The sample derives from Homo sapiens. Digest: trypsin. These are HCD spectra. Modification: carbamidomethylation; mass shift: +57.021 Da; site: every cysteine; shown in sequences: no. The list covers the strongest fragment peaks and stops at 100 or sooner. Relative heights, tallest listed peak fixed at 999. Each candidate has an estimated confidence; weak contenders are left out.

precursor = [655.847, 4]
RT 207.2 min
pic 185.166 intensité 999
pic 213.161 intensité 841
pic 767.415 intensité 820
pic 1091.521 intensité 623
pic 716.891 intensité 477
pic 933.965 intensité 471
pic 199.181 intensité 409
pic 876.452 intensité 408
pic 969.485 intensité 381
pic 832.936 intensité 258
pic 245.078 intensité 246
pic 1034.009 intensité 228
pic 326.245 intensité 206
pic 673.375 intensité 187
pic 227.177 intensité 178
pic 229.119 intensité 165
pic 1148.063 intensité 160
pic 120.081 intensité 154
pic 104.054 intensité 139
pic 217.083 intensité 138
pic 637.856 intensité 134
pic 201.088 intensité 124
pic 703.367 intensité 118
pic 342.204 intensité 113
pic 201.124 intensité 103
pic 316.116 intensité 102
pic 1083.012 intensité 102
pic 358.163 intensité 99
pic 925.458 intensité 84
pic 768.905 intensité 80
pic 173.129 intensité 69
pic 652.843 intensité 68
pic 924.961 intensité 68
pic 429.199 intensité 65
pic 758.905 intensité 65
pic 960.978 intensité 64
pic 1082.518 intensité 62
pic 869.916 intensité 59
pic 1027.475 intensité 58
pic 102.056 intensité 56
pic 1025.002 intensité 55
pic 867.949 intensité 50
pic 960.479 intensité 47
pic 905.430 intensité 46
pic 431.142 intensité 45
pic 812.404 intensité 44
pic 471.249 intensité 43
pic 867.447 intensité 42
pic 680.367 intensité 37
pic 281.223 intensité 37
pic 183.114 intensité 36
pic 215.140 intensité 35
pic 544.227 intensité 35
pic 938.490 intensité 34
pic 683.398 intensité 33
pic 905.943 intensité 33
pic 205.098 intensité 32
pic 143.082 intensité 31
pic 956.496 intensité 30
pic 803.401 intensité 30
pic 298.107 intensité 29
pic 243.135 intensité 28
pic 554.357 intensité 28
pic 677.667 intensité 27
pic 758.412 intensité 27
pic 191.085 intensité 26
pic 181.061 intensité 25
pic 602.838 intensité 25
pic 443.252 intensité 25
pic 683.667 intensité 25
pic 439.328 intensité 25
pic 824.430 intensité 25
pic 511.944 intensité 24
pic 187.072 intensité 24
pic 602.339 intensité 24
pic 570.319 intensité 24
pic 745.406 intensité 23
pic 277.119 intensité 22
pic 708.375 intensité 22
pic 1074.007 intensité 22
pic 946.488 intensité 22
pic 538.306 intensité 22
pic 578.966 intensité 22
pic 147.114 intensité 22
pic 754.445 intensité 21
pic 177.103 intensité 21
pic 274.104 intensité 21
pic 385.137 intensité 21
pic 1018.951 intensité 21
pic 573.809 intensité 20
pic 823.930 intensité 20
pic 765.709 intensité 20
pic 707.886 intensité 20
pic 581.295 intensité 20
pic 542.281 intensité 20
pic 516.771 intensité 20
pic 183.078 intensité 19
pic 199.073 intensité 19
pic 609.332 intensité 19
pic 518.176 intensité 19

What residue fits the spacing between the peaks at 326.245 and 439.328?
They sit 113.083 apart, and that matches leucine or isoleucine (L/I) (residue mass 113.084).

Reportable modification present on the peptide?
No modification to report.

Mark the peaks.
y1 = 147.114, y9²⁺ = 538.306, y10²⁺ = 602.339, y11²⁺ = 637.856, y12²⁺ = 673.375, y13²⁺ = 716.891, y14²⁺ = 767.415, y14³⁺ = 511.944, y15²⁺ = 832.936, y16²⁺ = 876.452, y17²⁺ = 933.965, y18²⁺ = 969.485, y19²⁺ = 1034.009, y20²⁺ = 1091.521, y21²⁺ = 1148.063, y21³⁺ = 765.709, y22³⁺ = 803.401, b2 = 213.161, b3 = 326.245, b4 = 439.328, b5 = 554.357, b6 = 683.398, b7 = 754.445, b9 = 956.496, y13-H2O²⁺ = 707.886, y13-NH3²⁺ = 708.375, y14-H2O²⁺ = 758.412, y14-NH3²⁺ = 758.905, y15-H2O²⁺ = 823.930, y15-NH3²⁺ = 824.430, y16-H2O²⁺ = 867.447, y17-H2O²⁺ = 924.961, y17-NH3²⁺ = 925.458, y18-H2O²⁺ = 960.479, y18-NH3²⁺ = 960.978, y19-H2O²⁺ = 1025.002, y20-H2O²⁺ = 1082.518, y20-NH3²⁺ = 1083.012, b9-H2O = 938.490, a2 = 185.166, AA internal = 143.082, EA-H2O internal = 183.078, AD internal = 187.072, IL-CO internal = 199.181, EA internal = 201.088, LD-CO internal = 201.124, DE-CO internal = 217.083, IL internal = 227.177, LD internal = 229.119, DE internal = 245.078, ADS internal = 274.104, DEA-H2O internal = 298.107, DEA internal = 316.116, ILD internal = 342.204, LDE internal = 358.163, LDEA internal = 429.199, DEAD internal = 431.142, ILDE internal = 471.249, E immonium = 102.056, M immonium = 104.054, y10²⁺ isotope = 602.838, y16-H2O²⁺ isotope = 867.949

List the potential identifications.
IVILDEADSMTSAAQAALRRTMEK, probability 99%

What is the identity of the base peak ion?
The peak at m/z 185.166 comes from a2, that is, the first 2 residues (IV), charge 1+, minus CO.

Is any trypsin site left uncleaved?
2, namely after R19 and R20.

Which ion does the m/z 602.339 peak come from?
mz=602.339; ion=y10²⁺; description=the last 10 residues (QAALRRTMEK), charge 2+

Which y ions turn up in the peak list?
y1, y9, y10, y11, y12, y13, y14, y15, y16, y17, y18, y19, y20, y21 and y22.